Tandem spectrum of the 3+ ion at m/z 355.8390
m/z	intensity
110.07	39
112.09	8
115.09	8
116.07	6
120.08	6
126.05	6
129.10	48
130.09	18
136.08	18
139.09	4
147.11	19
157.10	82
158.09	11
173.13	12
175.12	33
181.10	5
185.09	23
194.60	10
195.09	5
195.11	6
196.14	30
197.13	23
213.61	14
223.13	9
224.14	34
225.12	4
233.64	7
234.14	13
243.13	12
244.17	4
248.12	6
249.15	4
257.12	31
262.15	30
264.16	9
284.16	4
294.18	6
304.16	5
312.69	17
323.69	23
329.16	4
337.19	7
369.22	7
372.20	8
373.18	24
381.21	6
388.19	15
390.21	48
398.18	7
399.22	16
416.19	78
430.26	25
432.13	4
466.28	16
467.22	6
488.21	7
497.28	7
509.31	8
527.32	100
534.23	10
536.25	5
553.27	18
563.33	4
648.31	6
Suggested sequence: GRDSPYQSR, secure
PTMs: none
Molecular formula: C43H68N16O16
Error: -4.4 ppm
Intensity explained: 32%
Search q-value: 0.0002
Source protein: Serine/arginine-rich splicing factor 9 (SRSF9, Q13242)
Position in protein: 201-209
Taxon: Homo sapiens
What each peak is: immonium R-NH3 = 112.09 | immonium Y = 136.08 | y1-NH3 = 158.09 | y1 = 175.12 | b5-H2O^2 = 248.12 | b5^2 = 257.12 | y2 = 262.15 | b3 = 329.16 | y3-H2O = 372.20 | y3-NH3 = 373.18 | a4 = 388.19 | y3 = 390.21 | b4-H2O = 398.18 | b4 = 416.19 | y4-NH3 = 536.25 | y4 = 553.27

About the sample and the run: organism=Homo sapiens. Experimental condition: strain: A549; material: cell lysate immunoprecipitate; genotype: FGFR3 overexpression; extract: anti-FLAG immunoprecipitation. For digestion, trypsin was used. Acquisition: HCD on Orbitrap Exploris 480.